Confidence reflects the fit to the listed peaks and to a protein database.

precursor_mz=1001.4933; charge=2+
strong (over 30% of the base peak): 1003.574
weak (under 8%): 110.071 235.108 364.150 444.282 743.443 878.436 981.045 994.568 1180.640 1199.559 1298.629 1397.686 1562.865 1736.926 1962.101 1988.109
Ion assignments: 1298.629: y11, 364.150: b3, 1397.686: y12, 1199.559: y10, 235.108: b2
Sequence: YAEIQVVDEIFNEYAAK - 0.90
Molecular formula: C92H136N20O30
Calculated monoisotopic mass: 2000.9731 Da
Mass error: -0.5 ppm
Intensity explained: 8%
Backbone bonds with an ion: 5 of 16
Species: Homo sapiens
Measured neutral mass: 2000.972 Da
Termini: one end was not made by the enzyme
Order not fixed by the main ion series: Y1-A2, I4-Q5, D8-K17

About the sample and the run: organism=Homo sapiens. The study asks how the ubiquitin ligase adaptor SPOP modifies ZMYND8 in clear cell renal cell carcinoma and drives mTOR inhibitor resistance. For this dataset, tagged ZMYND8 was co-expressed with ubiquitin and SPOP in 293T cells and immunopurified (anti-HA or anti-Flag) to map ubiquitination sites. The sample: strain: HEK293T; material: cell lysate immunoprecipitate; genotype: overexpression of tagged ZMYND8, ubiquitin and SPOP. The digest was prepared with trypsin. Instrument | LTQ Orbitrap Elite. Charge deconvolution was applied to those fragments whose charge was readable.